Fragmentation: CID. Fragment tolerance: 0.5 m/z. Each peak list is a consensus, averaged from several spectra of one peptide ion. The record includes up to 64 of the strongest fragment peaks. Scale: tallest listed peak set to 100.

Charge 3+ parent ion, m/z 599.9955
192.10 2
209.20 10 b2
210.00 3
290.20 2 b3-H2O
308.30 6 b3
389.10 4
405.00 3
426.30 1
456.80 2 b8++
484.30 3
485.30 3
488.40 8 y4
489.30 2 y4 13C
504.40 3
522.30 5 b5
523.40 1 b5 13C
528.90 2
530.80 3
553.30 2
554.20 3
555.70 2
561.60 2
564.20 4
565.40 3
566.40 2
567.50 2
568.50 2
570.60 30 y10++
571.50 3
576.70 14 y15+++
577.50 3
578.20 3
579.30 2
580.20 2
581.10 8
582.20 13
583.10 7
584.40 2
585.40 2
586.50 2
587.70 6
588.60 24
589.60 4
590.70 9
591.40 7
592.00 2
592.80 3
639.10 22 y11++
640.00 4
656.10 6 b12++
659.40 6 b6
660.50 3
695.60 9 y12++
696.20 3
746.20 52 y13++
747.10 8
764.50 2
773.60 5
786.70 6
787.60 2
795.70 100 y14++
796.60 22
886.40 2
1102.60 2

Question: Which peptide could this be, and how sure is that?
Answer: AHVTLHPRPEGDVTLR (0.99)